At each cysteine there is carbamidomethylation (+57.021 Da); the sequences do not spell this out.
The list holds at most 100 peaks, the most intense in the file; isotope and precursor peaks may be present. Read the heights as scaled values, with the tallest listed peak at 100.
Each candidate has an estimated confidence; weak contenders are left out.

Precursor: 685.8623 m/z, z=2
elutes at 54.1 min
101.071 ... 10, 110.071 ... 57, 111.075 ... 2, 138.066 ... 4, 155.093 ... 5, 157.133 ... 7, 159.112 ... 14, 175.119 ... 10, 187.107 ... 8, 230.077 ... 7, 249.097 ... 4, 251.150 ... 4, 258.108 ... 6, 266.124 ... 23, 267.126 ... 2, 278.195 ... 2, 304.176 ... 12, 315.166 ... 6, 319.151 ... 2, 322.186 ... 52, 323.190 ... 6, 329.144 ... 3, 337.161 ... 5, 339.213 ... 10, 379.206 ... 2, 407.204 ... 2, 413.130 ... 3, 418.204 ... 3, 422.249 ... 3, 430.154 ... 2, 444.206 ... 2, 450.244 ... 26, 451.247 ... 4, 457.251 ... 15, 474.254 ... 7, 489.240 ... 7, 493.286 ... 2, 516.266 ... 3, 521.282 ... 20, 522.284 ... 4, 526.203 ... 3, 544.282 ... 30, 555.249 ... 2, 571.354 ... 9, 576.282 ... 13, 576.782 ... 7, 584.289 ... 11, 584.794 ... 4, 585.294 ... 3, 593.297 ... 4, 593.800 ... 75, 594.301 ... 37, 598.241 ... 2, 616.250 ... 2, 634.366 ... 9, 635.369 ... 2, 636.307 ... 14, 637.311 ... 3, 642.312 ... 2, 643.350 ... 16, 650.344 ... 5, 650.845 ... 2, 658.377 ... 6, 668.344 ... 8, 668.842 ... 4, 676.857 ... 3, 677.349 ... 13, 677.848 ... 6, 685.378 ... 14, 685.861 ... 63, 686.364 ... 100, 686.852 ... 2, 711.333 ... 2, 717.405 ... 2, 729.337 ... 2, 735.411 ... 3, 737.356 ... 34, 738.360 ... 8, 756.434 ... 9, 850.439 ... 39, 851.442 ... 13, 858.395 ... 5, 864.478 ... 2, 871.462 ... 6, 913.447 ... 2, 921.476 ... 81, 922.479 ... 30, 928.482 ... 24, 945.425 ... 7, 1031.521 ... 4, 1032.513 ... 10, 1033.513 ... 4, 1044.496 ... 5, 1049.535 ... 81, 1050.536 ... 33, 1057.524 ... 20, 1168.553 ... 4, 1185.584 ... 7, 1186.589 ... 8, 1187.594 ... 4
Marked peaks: y1 +R (175.119); y3 +NE (418.204); y4 +A (489.240); y5 +F (636.307); y6 +T (737.356); y7 +L (850.439); y8 +A (921.476); y9 +Q (1049.535); y10 +H (1186.589); y10 2+ (593.800); y11 2+ +L (650.344); b3 +ALH (322.186); b4 +Q (450.244); b5 +A (521.282); b6 +L (634.366); b7 +T (735.411); y9-H2O (1031.521); y9-NH3 (1032.513); y9-H2O 2+ (516.266); b3-H2O (304.176); b7-H2O (717.405); b8-H2O (864.478); a2 (157.133); a4 (422.249); a5 (493.286); precursor-H2O 2+ (676.857); precursor-NH3 2+ (677.349); precursor 2+ (685.861); int LH (251.150); int HQ (266.124); int HQA (337.161); int LHQ (379.206); imm Q (101.071); imm H (110.071); imm H iso1 (111.075); int HQ iso1 (267.126); b3 iso1 (323.190); b4 iso1 (451.247); b5 iso1 (522.284); y10 2+ iso1 (594.301); b6 iso1 (635.369); y5 iso1 (637.311); y11 2+ iso1 (650.845); precursor-NH3 2+ iso1 (677.848); precursor 2+ iso1 (686.364); y6 iso1 (738.360); y7 iso1 (851.442); y8 iso1 (922.479); y9-NH3 iso1 (1033.513); y9 iso1 (1050.536); y10 iso1 (1187.594)
Likeliest peptide: ALHQALTFANER (prob. 99%)
Formula: C60H95N19O18 | Calculated mass: 1369.7102 Da | Mass error: -0.1 ppm | Residues the ladder does not order: N10-E11
Probable co-eluting peptide: SVQEGDLVSPGQR [z=2] - b2 (187.107); b3 (315.166); b4 (444.206); y4 (457.251); y5 (544.282); y6 (643.350); b7 (729.337); y7 (756.434); y8 (871.462); y9 (928.482); y10 (1057.524); y11 (1185.584)

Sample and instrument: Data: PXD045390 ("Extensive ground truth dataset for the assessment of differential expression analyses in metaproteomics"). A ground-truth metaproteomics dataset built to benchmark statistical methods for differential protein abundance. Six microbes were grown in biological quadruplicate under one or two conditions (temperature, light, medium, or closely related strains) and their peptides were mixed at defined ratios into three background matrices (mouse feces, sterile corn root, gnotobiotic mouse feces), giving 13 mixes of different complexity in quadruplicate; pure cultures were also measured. The peptides result from digestion with trypsin. The peptide ions were fragmented by HCD; the mass spectrometer was Orbitrap Exploris 480.